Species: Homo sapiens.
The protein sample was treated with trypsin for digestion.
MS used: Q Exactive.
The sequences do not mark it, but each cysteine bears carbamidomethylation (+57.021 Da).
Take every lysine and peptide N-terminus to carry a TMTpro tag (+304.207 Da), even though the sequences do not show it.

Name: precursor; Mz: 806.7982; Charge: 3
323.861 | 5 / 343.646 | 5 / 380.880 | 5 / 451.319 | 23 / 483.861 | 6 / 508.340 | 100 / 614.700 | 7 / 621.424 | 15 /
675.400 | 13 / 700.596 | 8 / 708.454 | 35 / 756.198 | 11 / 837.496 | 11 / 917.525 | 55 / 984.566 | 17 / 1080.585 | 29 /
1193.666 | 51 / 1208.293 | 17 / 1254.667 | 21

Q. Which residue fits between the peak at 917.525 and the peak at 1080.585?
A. Observed 163.060, residue mass 163.063, matched to tyrosine (Y).

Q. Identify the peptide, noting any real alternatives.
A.
1. ELQLEYLLGAFESLGK	99%

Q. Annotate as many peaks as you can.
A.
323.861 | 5 unknown / 343.646 | 5 unknown / 380.880 | 5 unknown / 451.319 | 23 y1 / 483.861 | 6 unknown / 508.340 | 100 y2 / 614.700 | 7 unknown / 621.424 | 15 y3 /
675.400 | 13 b3 / 700.596 | 8 unknown / 708.454 | 35 y4 / 756.198 | 11 unknown / 837.496 | 11 y5 / 917.525 | 55 b5 / 984.566 | 17 y6 / 1080.585 | 29 b6 /
1193.666 | 51 b7 / 1208.293 | 17 unknown / 1254.667 | 21 unknown

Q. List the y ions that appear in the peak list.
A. y1, y2, y3, y4, y5 and y6.

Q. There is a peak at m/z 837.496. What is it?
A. Ion: y5. m/z: 837.496. Corresponds to the last 5 residues (ESLGK), charge 1+.

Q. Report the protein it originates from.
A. Proteasome adapter and scaffold protein ECM29 (ECPAS, Q5VYK3), residues 1686 to 1701.